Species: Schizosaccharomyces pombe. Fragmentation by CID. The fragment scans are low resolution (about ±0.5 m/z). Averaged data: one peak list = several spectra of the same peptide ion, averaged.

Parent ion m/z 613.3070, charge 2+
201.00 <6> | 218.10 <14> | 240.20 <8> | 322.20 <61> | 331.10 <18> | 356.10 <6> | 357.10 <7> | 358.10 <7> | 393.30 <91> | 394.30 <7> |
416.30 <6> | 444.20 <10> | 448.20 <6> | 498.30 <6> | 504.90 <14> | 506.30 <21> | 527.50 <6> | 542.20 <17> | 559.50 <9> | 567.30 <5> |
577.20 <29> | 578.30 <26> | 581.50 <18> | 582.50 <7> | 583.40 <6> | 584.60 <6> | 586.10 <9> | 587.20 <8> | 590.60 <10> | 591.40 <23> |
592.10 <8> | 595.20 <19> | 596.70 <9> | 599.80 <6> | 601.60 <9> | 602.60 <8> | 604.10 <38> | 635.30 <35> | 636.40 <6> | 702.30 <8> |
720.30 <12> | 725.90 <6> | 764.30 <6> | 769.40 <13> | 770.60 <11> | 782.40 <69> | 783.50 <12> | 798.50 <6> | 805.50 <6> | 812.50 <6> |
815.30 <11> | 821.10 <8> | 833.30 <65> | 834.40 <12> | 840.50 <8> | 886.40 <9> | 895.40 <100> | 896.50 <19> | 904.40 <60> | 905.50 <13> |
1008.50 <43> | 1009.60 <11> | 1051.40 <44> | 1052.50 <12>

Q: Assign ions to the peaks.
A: b_2-NH3 (201.00) | b_2 (218.10) | y_2 (322.20) | b_3 (331.10) | y_3 (393.30) | y_3 isotope (394.30) | a_4 (416.30) | b_4 (444.20) | y_7^2+ (448.20) | y_8^2+ (504.90) | y_4 (506.30) | parent-H2O^2+ (604.10) | y_5 (635.30) | y_5 isotope (636.40) | b_6-H2O (702.30) | b_6 (720.30) | y_6-H2O (764.30) | y_6 (782.40) | y_6 isotope (783.50) | b_7-H2O (815.30) | b_7 (833.30) | b_7 isotope (834.40) | b_8-H2O (886.40) | y_7 (895.40) | y_7 isotope (896.50) | b_8 (904.40) | b_8 isotope (905.50) | y_8 (1008.50) | y_8 isotope (1009.60) | b_9 (1051.40) | b_9 isotope (1052.50)

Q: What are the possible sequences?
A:
  GC[Carbamidomethyl]ILM[Oxidation]ELAFR, probability 99%

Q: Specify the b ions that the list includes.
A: b2, b3, b4, b6, b7, b8 and b9.

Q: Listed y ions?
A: y2, y3, y4, y5, y6, y7 and y8.

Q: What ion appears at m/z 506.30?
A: The signal at m/z 506.30 corresponds to y_4, namely the last 4 residues (LAFR), charge 1+.